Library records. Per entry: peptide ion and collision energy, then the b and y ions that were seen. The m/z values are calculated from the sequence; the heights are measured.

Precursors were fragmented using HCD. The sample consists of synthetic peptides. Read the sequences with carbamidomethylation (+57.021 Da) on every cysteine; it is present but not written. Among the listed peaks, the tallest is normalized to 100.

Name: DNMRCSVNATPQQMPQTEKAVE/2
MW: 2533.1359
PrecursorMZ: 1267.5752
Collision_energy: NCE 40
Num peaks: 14
148.060 11 y1
230.077 18 b2
247.129 10 y2
446.261 48 y4
517.219 24 b4
677.249 16 b5
863.350 24 b7
901.463 24 y8
977.393 34 b8
1048.430 32 b9
1144.514 10 b20++
1149.478 100 b10
1374.589 11 b12
1502.647 10 b13

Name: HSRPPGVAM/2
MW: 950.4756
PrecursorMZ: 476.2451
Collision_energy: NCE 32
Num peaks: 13
150.058 71 y1
221.095 41 y2
225.098 17 b2
316.667 17 b6++
366.201 50 b7++
381.199 17 b3
401.720 44 b8++
571.291 21 y6
632.326 29 b6
727.392 22 y7
731.395 51 b7
802.432 21 b8
814.424 100 y8

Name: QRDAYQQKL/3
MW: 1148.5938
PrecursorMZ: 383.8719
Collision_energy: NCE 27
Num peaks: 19
132.102 7 y1
200.601 3 b3++
236.119 7 b4++
258.661 2 y4++
260.197 20 y2
285.167 2 b2
317.651 3 b5++
340.192 4 y5++
381.680 2 b6++
388.255 13 y3
400.194 17 b3
471.231 100 b4
509.757 2 b8++
511.275 3 y8++
516.314 17 y4
634.294 35 b5
679.377 5 y5
762.353 7 b6
890.411 5 b7

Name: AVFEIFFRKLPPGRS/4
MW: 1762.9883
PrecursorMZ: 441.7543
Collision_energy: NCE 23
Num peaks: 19
106.050 1 y1
171.113 11 b2
257.143 7 y5++
313.685 1 y6++
402.237 1 y10+++
416.225 5 y4
439.931 4 y11+++
450.264 1 b11+++
482.945 6 y12+++
513.278 13 y5
529.317 3 y9++
531.968 100 y13+++
564.991 6 y14+++
602.851 9 y10++
626.362 1 y6
626.366 1 b10++
659.393 21 y11++
723.914 6 y12++
797.449 1 y13++

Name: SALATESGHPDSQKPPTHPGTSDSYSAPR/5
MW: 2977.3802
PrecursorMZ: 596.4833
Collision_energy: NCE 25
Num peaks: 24
159.076 75 b2
175.119 10 y1
215.624 4 y4++
272.160 45 b3
297.156 13 y5++
343.209 24 y3
430.241 100 y4
523.915 17 y15+++
569.262 68 y11++
593.304 32 y5
660.320 79 b7
680.336 10 y6
705.336 7 b14++
709.003 18 y20+++
767.024 10 b23+++
773.696 9 y22+++
785.368 49 y15++
796.035 20 b24+++
802.707 30 y23+++
845.721 13 y24+++
879.400 44 b26+++
879.404 44 y25+++
903.079 16 b27+++
903.083 16 y26+++

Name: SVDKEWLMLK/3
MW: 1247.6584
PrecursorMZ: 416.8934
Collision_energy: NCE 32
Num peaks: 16
147.113 100 y1
187.108 36 b2
260.197 72 y2
302.135 2 b3
373.179 28 b6++
391.237 88 y3
474.273 26 y7++
504.321 50 y4
531.786 34 y8++
581.320 5 y9++
690.401 52 y5
745.352 11 b6
819.443 77 y6
858.436 4 b7
947.538 4 y7
1062.565 3 y8

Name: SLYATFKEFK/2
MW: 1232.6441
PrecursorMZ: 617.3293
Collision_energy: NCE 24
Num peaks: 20
147.113 10 y1
201.123 36 b2
294.181 39 y2
364.187 26 b3
400.221 2 y6++
423.224 5 y3
435.224 8 b4
435.740 4 y7++
517.271 100 y8++
536.271 4 b5
551.319 5 y4
573.813 9 y9++
683.340 2 b6
698.387 15 y5
799.435 37 y6
811.435 1 b7
870.472 52 y7
940.477 27 b8
1033.535 63 y8
1087.546 7 b9

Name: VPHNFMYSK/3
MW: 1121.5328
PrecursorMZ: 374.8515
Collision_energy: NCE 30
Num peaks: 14
147.113 67 y1
197.128 14 b2
199.108 9 y3++
234.145 90 y2
334.187 10 b3
397.208 68 y3
448.230 10 b4
463.713 100 y7++
512.239 34 y8++
528.249 24 y4
595.299 11 b5
675.317 18 y5
789.360 63 y6
926.419 23 y7

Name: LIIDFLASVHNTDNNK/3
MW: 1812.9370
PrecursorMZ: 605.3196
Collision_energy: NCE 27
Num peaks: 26
147.113 1 y1
227.175 41 b2
261.156 2 y2
340.259 2 b3
375.199 4 y3
421.691 2 y7++
455.286 2 b4
471.225 1 y8++
490.226 1 y4
514.741 4 y9++
550.260 10 y10++
591.273 2 y5
602.355 1 b5
606.802 10 y11++
680.336 19 y12++
705.316 4 y6
715.439 1 b6
737.850 36 y13++
794.392 100 y14++
842.375 9 y7
850.934 7 y15++
941.444 2 y8
1028.476 6 y9
1099.513 6 y10
1212.597 1 y11
1359.665 1 y12

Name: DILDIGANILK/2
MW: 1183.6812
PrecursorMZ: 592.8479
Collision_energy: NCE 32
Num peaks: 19
147.113 6 y1
229.118 100 b2
260.197 10 y2
308.195 1 y6++
342.202 13 b3
364.737 3 y7++
373.281 5 y3
457.229 23 b4
478.792 1 y9++
487.324 7 y4
558.361 7 y5
570.313 1 b5
615.382 59 y6
627.335 1 b6
728.466 35 y7
812.415 1 b8
843.493 49 y8
925.499 1 b9
956.578 43 y9

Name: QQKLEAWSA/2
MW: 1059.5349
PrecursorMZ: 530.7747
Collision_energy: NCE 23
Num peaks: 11
177.087 100 y2
257.124 8 b2
349.695 2 b6++
363.166 15 y3
442.735 9 b7++
486.251 14 b8++
498.303 2 b4
627.346 5 b5
698.383 12 b6
804.425 13 y7
884.462 14 b7